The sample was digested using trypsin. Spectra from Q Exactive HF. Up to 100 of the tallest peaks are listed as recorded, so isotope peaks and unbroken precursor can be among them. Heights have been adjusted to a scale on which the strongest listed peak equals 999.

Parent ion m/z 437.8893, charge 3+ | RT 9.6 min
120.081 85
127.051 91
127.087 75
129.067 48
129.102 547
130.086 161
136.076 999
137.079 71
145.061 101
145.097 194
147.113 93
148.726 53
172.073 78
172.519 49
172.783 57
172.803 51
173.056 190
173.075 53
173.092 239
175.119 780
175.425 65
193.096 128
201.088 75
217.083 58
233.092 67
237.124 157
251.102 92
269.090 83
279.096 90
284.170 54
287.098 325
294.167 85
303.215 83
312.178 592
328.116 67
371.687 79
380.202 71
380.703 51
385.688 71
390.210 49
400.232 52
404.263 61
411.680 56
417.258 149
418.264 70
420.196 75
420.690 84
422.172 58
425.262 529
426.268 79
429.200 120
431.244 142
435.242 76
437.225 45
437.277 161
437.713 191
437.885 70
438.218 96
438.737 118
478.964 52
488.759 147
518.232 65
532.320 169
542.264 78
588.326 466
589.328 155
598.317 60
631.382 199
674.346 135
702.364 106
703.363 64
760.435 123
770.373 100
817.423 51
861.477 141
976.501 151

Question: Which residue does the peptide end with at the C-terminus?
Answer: R, arginine.

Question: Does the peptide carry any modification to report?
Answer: No modification to report.

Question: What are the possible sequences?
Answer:
- ATYDTEVQTKR (prob. 0.99)

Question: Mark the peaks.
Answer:
- 136.08: imm Y
- 137.08: imm Y 13C
- 145.10: a2
- 173.09: b2
- 175.12: y1
- 303.22: y2
- 404.26: y3
- 431.24: y7^2
- 488.76: y8^2
- 532.32: y4
- 631.38: y5
- 760.44: y6
- 861.48: y7
- 976.50: y8